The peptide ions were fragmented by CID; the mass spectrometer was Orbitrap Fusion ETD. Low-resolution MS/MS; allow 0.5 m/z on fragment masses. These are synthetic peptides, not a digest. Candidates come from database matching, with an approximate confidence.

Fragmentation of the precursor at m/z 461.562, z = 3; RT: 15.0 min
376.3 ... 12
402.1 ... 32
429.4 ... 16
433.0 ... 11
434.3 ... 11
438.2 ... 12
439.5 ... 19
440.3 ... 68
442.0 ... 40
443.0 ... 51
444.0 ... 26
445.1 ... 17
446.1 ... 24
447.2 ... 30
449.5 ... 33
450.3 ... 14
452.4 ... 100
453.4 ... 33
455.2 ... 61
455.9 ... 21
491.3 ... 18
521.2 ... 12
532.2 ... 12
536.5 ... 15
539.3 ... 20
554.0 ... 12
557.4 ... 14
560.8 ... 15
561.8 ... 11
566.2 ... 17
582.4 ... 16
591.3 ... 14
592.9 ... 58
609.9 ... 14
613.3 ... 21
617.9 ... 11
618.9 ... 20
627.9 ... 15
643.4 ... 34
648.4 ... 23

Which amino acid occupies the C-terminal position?
That is lysine (K).

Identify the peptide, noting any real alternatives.
PTADM(+15.99)AGALHPSAK (prob. 0.99)

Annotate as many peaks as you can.
402.1,y4
532.2,b5
539.3,y5
557.4,y11(2+)
592.9,y12(2+)
618.9,b13(2+)
643.4,y13(2+)

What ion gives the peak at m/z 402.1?
You are looking at y4 at m/z 402.1, which corresponds to the last 4 residues (PSAK), charge 1+.

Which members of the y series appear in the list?
y4, y5, y11, y12 and y13.

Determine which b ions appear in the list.
b5 and b13.